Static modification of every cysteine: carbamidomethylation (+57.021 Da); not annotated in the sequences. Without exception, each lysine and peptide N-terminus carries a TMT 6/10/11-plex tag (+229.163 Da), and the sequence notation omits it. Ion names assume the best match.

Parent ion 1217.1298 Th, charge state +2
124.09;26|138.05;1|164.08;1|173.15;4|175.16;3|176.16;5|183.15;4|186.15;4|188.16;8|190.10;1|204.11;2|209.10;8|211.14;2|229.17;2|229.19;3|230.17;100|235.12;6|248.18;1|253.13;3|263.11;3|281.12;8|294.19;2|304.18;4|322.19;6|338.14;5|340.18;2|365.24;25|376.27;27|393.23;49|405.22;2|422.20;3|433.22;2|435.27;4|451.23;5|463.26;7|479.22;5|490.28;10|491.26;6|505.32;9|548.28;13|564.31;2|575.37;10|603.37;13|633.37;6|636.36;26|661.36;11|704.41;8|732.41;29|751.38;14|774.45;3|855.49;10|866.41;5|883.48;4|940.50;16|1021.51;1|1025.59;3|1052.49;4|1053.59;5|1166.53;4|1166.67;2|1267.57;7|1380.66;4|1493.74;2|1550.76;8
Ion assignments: no assignments
Peptide: unknown
Observed mass: 2432.245 Da

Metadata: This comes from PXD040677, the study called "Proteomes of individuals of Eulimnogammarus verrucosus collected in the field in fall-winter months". The sample: organism: Eulimnogammarus verrucosus; material: whole body; setting: lake littoral, field collected. Proteins were proteolysed with trypsin. The data come from Q Exactive HF. Peaks come from MaxQuant's processed lists, in which most multiply charged fragments are given as 1+.